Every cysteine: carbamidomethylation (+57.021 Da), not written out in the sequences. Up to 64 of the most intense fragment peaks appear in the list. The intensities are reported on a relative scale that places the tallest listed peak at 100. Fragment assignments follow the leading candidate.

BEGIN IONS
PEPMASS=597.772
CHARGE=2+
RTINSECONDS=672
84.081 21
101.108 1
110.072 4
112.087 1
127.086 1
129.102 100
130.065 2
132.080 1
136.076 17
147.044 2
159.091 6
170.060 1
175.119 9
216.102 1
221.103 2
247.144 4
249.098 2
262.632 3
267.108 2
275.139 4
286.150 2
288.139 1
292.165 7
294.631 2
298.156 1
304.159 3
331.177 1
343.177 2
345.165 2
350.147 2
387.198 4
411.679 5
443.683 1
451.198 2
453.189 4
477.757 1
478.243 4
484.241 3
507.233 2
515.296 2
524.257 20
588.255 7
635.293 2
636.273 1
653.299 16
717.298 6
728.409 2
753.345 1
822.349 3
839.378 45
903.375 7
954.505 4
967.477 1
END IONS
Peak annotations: y6-CH4SO (839.378) | immonium K-NH3 (84.081) | y4-CH4SO (524.257) | immonium Y (136.076) | y5-CH4SO (653.299) | y1 (175.119) | y6 (903.375) | b2 (292.165) | y4 (588.255) | immonium W (159.091) | y5 (717.298) | b2-NH3 (275.139) | y3-CH4SO (387.198) | b3 (478.243) | immonium H (110.072) | int. WEH (453.189) | y2 (304.159) | y4-CH4SO^2+ (262.632) | y2-H2O (286.150) | y5-H2O^2+ (350.147) | y3 (451.198) | y4^2+ (294.631) | y7-H2O^2+ (507.233) | y6-NH3^2+ (443.683) | y7-CH4SO (967.477) | immonium R-NH3 (112.087) | immonium K (101.108)
Candidates, best first:
1. YKWEHM(+15.99)ER 98%
Modifications: oxidation on M6
Elemental formula: C53H75N15O15S
Calculated monoisotopic mass: 1193.5288 Da
Backbone bonds with an ion: 6 of 7
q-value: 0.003
Source protein: Methanol dehydrogenase (Cytochrome) large subunit apoprotein (SAMN04488557_2193, A0A1I7NHC5)
Location: 497-504
Observed mass: 1193.529 Da
Specificity: one end was not made by the enzyme

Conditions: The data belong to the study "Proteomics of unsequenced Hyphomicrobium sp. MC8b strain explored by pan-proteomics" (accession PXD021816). Organism(s): Hyphomicrobium sp. MC8b. Sample conditions: strain: MC8b; material: cells; medium: mineral minimal medium; time: exponential phase; genome: PRJEB40967. The sample was digested using trypsin. Spectrometer: Q Exactive HF.